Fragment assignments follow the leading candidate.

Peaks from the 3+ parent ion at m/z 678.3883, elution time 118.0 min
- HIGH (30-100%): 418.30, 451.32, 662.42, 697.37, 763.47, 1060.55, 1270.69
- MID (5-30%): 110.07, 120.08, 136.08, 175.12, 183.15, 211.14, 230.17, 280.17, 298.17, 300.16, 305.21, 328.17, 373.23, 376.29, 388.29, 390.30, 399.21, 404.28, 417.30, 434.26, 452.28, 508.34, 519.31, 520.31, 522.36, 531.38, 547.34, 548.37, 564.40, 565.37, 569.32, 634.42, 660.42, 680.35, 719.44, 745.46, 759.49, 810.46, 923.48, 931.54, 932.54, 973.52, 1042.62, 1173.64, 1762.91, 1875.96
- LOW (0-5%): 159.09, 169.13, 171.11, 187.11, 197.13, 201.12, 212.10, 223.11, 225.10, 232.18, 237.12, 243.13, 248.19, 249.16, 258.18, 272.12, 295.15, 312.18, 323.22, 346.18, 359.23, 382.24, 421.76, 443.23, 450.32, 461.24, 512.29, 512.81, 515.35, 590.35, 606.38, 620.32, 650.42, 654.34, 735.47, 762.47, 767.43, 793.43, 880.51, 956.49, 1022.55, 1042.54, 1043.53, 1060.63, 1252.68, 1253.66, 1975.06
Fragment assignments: 175.12 (y(1) +R) | 312.18 (y(2) +H) | 399.21 (y(3) +S) | 512.29 (y(4) +L) | 569.32 (y(5) +G) | 697.37 (y(6) +Q) | 810.46 (y(7) +I) | 973.52 (y(8) +Y) | 1060.55 (y(9) +S) | 1173.64 (y(10) +L) | 1270.69 (y(11) +P) | 418.30 (b(1) +(+304.21)-L) | 515.35 (b(2) +P) | 662.42 (b(3) +F) | 763.47 (b(4) +T) | 1060.63 (b(7) +PLS) | 295.15 (y(2)-17) | 680.35 (y(6)-17) | 793.43 (y(7)-17) | 956.49 (y(8)-17) | 1042.54 (y(9)-18) | 1043.53 (y(9)-17) | 1252.68 (y(11)-18) | 1253.66 (y(11)-17) | 745.46 (b(4)-18) | 1042.62 (b(7)-18) | 390.30 (a(1)) | 634.42 (a(3)) | 735.47 (a(4)) | 171.11 (internal GL) | 183.15 (internal PL-28) | 201.12 (internal LS) | 211.14 (internal PL) | 225.10 (internal SH) | 280.17 (internal PLS-18) | 298.17 (internal PLS) | 328.17 (internal PFT-18) | 346.18 (internal PFT) | 443.23 (internal PFTP) | 461.24 (internal PLSY) | 110.07 (immonium H) | 120.08 (immonium F) | 136.08 (immonium Y) | 305.21 (intact tag)
Best match: (+304.21)-LPFTPLSYIQGLSHR [confident, 99%]
Chemical formula: C89[13C]7H150N22[15N]2O24 | Calculated mass: 2032.1430 Da | Precursor mass error: +0.0 ppm | From protein: Calcium load-activated calcium channel (Tmco1, Q921L3) | Position in protein: 117-131 | Species: Mus musculus

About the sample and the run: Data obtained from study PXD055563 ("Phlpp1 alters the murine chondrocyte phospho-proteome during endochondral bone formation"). The sample analysed here came from Mus musculus. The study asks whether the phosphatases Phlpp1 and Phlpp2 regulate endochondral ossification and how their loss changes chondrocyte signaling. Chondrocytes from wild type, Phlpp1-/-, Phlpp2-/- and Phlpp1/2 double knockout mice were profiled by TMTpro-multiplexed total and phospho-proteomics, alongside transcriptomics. The sample: material: chondrocytes; extract: total protein (unenriched); fraction: 05. Proteins were cut into peptides with trypsin. The mass spectrometer used for acquisition was Orbitrap Fusion Lumos.